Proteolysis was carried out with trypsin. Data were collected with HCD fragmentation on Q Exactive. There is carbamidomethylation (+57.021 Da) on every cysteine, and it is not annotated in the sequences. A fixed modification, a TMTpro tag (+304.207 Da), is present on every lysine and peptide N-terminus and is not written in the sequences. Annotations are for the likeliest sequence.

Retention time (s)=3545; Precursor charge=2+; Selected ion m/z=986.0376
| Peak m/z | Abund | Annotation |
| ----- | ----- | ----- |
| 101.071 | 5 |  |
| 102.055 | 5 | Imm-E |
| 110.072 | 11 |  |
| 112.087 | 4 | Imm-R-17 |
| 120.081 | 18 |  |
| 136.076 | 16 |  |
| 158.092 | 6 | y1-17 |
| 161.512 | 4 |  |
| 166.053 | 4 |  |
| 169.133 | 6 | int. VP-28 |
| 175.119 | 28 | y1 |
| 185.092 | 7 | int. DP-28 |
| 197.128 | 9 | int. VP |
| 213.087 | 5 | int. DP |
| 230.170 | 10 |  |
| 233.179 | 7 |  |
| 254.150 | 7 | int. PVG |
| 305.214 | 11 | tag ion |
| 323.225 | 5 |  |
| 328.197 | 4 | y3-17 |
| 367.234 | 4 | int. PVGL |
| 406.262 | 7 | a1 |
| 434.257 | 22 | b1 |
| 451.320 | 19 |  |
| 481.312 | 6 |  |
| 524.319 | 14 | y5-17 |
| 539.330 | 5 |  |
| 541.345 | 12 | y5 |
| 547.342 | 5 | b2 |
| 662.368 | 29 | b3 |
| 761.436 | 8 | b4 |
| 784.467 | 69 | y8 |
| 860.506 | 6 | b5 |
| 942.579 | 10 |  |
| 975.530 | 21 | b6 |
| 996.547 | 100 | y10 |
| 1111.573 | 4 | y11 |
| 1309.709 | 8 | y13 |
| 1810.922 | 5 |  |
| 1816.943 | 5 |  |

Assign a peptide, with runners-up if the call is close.
ELDVVDPDGSVPVGLR (99%)

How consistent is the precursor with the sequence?
Calc. m/z 986.0395, error -2.0 ppm.

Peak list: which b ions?
b1, b2, b3, b4, b5 and b6.

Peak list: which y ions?
y1, y5, y8, y10, y11 and y13.